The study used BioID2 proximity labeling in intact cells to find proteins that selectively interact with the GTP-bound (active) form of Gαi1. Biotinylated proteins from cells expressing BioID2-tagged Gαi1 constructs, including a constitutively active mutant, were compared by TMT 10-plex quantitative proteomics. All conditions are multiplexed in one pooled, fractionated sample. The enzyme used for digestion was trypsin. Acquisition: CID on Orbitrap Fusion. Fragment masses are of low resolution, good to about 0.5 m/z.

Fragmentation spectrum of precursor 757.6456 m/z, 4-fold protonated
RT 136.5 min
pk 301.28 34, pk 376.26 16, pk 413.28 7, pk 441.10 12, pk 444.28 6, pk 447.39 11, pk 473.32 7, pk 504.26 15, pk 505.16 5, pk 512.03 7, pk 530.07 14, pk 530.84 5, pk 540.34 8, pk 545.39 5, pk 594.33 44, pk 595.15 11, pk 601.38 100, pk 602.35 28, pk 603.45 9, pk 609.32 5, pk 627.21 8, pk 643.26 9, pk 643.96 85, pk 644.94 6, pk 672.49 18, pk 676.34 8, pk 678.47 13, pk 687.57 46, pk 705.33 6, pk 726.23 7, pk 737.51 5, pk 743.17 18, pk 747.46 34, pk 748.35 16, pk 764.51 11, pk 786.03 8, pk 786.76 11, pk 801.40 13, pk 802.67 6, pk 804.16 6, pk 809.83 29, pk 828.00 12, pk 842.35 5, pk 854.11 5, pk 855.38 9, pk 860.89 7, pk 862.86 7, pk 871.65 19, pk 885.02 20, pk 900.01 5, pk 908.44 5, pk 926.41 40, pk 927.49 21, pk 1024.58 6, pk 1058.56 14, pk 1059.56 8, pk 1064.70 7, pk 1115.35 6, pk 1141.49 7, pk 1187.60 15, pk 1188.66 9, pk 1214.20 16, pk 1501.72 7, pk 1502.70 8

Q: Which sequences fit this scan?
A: (+229.16)-TDVMAPDVEVSQPSVEVDVEAPGAK(+229.16)
P(correct): 0.99
Alternative assignments: none close

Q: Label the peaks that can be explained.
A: 301.28 y4^2; 376.26 y1; 447.39 y2; 504.26 y3; 505.16 y3+i; 545.39 b3; 594.33 b9^2; 601.38 y4; 602.35 y4+i; 643.96 b10^2; 672.49 y5; 676.34 b4; 687.57 b11^2; 747.46 b5; 748.35 b5+i; 801.40 y6; 828.00 y14^2; 871.65 y15^2; 1058.56 b8; 1059.56 b8+i; 1064.70 b18^2; 1187.60 b9; 1188.66 b9+i; 1214.20 b21^2; 1501.72 b12; 1502.70 b12+i

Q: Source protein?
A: Protein AHNAK2 (AHNAK2, Q8IVF2), residues 2435 to 2459.

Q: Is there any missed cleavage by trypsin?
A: The peptide contains none.

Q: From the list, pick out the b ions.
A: b3, b4, b5, b8, b9, b10, b11, b12, b18 and b21.

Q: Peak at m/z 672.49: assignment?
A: The m/z 672.49 peak is y5, meaning the last 5 residues (APGAK), charge 1+.